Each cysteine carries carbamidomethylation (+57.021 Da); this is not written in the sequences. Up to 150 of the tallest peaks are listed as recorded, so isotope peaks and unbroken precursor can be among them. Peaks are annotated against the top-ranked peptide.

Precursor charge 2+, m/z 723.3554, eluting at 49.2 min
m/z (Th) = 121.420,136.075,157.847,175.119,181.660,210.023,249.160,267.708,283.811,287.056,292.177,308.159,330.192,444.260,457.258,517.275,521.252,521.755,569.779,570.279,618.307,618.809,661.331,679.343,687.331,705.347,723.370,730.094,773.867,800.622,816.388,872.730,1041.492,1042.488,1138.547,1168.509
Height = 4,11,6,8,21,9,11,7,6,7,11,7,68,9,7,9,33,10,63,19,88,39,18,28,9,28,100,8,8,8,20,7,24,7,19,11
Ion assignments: 175.119 y1+ +R; 444.260 y4+ +APT; 816.388 y8+; 1041.492 y10+ +PQ; 521.252 y10++; 1138.547 y11+ +P; 569.779 y11++; 618.307 y12++ +P; 308.159 b3+ +(-17.03)-QVP; 521.755 y10++ M+1; 570.279 y11++ M+1; 618.809 y12++ M+1; 1042.488 y10+ M+1
ID: (-17.03)-QVPPPQGDAEAPTR [90%]
Modifications: cyclisation to pyroglutamate on the N-terminus; Precursor mass error: +1.1 ppm; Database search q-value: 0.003; Source protein: Elongation factor 4 (lepA, P9WK97); Species: Mycobacterium tuberculosis; Neutral mass: 1444.696 Da; Order taken from the database: Q1-V2, P5-Q6, G7-E10, A11-T13

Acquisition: The sample analysed here came from Mycobacterium tuberculosis H37Rv. Proteolysis: trypsin. The instrument was Orbitrap Eclipse.